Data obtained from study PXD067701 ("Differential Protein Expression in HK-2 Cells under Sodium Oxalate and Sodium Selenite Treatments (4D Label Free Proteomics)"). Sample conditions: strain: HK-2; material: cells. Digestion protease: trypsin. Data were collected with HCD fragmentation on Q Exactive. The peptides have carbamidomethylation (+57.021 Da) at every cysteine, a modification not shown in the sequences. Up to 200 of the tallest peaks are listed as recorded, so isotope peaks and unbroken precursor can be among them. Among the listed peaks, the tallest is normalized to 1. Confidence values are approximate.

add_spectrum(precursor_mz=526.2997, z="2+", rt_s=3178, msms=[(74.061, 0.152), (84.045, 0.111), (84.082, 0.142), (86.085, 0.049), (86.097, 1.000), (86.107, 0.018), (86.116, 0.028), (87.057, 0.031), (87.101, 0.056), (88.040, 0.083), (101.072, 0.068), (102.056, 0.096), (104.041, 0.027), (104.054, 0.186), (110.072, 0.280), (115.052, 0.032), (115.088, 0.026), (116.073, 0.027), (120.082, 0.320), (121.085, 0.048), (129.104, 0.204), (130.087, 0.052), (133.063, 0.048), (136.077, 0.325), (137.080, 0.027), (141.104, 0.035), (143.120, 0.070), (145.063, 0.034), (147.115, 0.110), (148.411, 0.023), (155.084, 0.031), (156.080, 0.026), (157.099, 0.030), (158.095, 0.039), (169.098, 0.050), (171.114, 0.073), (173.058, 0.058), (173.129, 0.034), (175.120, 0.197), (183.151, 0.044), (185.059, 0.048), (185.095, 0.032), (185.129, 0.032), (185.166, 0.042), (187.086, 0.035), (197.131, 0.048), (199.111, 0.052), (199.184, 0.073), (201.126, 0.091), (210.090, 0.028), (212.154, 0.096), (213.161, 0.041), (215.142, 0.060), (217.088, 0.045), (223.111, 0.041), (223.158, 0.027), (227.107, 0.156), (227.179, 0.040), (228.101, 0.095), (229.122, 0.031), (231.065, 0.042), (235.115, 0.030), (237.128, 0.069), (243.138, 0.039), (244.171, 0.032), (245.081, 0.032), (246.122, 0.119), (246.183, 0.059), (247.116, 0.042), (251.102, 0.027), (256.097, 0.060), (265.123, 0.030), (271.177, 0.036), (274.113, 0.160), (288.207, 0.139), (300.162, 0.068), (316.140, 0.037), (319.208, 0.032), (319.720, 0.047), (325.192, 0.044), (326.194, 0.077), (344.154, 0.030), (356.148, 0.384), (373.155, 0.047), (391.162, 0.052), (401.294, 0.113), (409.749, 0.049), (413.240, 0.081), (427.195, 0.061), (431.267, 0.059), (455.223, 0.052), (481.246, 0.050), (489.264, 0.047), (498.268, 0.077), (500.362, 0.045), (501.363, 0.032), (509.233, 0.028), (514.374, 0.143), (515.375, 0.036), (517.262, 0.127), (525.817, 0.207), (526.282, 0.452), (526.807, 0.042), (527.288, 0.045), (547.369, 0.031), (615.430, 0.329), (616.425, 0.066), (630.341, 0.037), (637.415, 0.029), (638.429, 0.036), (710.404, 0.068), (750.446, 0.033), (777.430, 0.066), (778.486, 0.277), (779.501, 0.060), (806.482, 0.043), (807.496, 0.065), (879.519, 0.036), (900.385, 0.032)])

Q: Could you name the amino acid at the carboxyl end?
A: Arginine (R).

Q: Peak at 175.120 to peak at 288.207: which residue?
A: gap=113.087; residue=leucine or isoleucine (L/I); residue mass=113.084

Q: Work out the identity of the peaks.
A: 175.120 (y1 +R) | 288.207 (y2 +I) | 401.294 (y3 +I) | 514.374 (y4 +L) | 615.430 (y5 +T) | 778.486 (y6 +Y) | 879.519 (y7 +T) | 173.058 (b2 +DG) | 158.095 (y1-17) | 271.177 (y2-17) | 431.267 (y7-18^2+) | 256.097 (b3-18) | 88.040 (a1) | 145.063 (a2) | 74.061 (T immonium) | 86.097 (L/I immonium) | 136.077 (Y immonium) | 137.080 (Y immonium iso1) | 515.375 (y4 iso1)

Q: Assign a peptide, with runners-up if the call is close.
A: DGTYTLIIR
Conf.: 99%

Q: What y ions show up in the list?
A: y1, y2, y3, y4, y5, y6 and y7.